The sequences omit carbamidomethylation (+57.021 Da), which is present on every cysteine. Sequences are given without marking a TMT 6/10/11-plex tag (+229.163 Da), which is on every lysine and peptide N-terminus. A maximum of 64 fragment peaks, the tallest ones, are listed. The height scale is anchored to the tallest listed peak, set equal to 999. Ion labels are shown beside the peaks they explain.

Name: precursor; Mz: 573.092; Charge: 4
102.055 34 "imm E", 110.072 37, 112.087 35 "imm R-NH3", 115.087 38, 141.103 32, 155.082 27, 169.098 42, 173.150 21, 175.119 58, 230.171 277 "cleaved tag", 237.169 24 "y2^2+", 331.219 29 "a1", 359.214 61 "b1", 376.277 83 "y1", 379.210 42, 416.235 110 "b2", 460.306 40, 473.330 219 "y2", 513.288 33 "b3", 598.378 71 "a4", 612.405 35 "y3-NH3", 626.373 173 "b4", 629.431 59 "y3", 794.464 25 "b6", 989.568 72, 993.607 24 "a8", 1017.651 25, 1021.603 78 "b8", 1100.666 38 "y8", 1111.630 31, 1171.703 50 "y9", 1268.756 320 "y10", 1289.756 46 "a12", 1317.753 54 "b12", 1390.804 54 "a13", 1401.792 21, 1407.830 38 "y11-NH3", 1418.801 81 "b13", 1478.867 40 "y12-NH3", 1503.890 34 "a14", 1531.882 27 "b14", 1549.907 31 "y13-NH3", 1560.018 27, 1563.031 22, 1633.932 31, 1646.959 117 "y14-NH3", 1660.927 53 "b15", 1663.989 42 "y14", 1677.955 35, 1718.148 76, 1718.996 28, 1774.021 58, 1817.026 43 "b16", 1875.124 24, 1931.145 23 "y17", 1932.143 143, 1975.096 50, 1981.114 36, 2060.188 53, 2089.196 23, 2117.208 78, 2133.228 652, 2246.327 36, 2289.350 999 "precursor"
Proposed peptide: EGPLPAARPAGATLERPK (99%)
Modifications: only the fixed ones | Theoretical neutral mass: 2288.3370 Da | Share of listed intensity explained: 65% | Cleavages seen: 14 of 17 | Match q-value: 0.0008 | Protein's organism: Homo sapiens

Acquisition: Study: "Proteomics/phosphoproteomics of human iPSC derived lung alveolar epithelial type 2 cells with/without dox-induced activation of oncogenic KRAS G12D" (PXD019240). Sample origin: Homo sapiens. Recorded for this sample: strain: iPSC line with NKX2-1 GFP and SFTPC tdTomato reporters; material: iPSC-derived alveolar epithelial type 2 cells; genotype: doxycycline-inducible KRAS G12D in AAVS1; extract: whole proteome; tmt mix: doxycycline vs vehicle. The digest was prepared with trypsin. The mass spectrometer used for acquisition was Q Exactive HF-X. Processing: isotope clusters collapsed and converted to charge 1; other peaks left as measured.